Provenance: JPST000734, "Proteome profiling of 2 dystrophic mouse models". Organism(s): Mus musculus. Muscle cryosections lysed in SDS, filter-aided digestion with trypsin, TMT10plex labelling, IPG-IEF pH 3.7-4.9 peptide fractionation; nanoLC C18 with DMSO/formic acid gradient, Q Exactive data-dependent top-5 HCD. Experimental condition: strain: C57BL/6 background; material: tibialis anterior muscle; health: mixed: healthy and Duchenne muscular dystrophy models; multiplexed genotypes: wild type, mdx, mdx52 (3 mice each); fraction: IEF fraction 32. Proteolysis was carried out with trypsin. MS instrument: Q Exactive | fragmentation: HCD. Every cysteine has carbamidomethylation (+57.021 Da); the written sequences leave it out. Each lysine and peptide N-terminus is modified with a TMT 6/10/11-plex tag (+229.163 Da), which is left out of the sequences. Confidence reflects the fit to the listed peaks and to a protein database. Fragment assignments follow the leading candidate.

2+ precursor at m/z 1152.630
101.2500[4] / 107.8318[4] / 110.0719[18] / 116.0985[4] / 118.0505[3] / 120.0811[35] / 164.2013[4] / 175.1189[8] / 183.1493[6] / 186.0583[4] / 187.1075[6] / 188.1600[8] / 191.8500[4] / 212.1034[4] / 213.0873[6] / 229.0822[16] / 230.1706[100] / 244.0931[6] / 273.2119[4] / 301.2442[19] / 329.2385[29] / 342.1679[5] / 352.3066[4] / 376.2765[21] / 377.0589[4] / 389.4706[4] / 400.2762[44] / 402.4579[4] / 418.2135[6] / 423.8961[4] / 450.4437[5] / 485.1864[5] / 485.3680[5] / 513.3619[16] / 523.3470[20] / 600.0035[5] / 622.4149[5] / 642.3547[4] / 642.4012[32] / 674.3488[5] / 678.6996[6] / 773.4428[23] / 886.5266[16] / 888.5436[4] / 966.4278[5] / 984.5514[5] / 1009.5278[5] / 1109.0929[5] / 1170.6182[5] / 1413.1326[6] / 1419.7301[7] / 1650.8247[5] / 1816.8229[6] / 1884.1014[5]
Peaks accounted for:
- y1, 175.1189
- y9, 984.5514
- y11, 1170.6182
- b1, 329.2385
- b2, 400.2762
- b3, 513.3619
- b4, 642.4012
- b5, 773.4428
- b6, 886.5266
- a1, 301.2442
- a3, 485.3680
- imm F, 120.0811
- tag ion, 230.1706
Rank 1: VALEMLFTGEPISAQEALR
Conf.: confident, 99%
Elemental formula: C100[13C]4H171N24[15N]O31S
Theoretical neutral mass: 2303.2398 Da
Intensity explained: 57%
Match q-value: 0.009
Neutral mass: 2303.245 Da